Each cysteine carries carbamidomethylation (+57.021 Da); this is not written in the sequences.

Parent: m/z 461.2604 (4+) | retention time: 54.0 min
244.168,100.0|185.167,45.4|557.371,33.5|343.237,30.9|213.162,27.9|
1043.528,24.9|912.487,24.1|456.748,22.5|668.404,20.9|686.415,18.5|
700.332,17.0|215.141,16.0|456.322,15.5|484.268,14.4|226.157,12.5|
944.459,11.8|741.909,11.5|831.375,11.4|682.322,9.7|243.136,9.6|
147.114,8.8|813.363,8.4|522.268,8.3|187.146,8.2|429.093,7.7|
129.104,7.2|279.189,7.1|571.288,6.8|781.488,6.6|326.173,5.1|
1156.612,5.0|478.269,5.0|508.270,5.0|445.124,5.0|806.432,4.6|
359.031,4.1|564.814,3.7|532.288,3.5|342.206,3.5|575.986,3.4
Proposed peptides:
#1 VLEGLREDMLETLVPK, probability 0.99
Monoisotopic mass: 1840.9968 Da
Mass error: +8.5 ppm
Backbone bonds with an ion: 10 of 15
From protein: G-patch domain and KOW motifs-containing protein (GPKOW, Q92917)
Observed mass: 1841.012 Da
Residues whose order the peaks leave open: V1-L2, G4-D8
Assignments: {"y1-H2O": 129.104, "y1": 147.114, "a2": 185.167, "int(TL-CO)": 187.146, "b2": 213.162, "int(TL)": 215.141, "y2-H2O": 226.157, "int(LE)": 243.136, "y2": 244.168, "y5(2+)": 279.189, "b3": 342.206, "y3": 343.237, "y4": 456.322, "b8(2+)": 456.748, "b9(2+)": 522.268, "y5": 557.371, "y6": 686.415, "y13-H2O(2+)": 741.909, "y7-H2O": 781.488, "y14-H2O(2+)": 806.432, "b8": 912.487, "b9": 1043.528, "b10": 1156.612}

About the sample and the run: The sample was prepared from Homo sapiens. The protease used was trypsin. Fragmentation: HCD.